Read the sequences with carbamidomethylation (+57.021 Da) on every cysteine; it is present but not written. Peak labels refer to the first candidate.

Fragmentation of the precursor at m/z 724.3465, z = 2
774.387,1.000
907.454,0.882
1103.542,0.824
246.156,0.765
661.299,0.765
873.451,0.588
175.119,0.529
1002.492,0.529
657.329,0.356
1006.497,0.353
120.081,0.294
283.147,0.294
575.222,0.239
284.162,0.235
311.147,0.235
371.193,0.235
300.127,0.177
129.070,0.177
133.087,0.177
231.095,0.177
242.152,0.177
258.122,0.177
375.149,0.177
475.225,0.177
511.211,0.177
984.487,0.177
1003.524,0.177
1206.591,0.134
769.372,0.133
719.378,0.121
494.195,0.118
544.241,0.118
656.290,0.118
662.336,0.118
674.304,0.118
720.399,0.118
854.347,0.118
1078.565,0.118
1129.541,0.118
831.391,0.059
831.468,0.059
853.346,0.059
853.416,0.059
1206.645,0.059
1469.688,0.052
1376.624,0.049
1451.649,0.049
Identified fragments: y1 (175.119), y2 (246.156), y4 (475.225), y5 (661.299), y6 (774.387), y7 (873.451), y8 (1002.492), y9 (1103.542), y12 (1376.624), b6 (575.222), b7 (674.304), y8-H2O (984.487), b7-H2O (656.290), b8-H2O (769.372), int ET (231.095), int GSET (375.149)
Match: AGSETEVLWNDAR, secure, 99%
Modified residues: none | Error: +3.1 ppm | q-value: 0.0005 | Stretches of unproven order: G2-E4, N10-D11

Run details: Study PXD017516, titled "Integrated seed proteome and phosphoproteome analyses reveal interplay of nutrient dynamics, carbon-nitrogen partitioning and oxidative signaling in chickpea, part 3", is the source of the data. Sample from Cicer arietinum. Experimental condition: material: seed; extract: TiO2 phosphopeptide enrichment. The peptides result from digestion with trypsin. Spectrometer: TripleTOF 6600.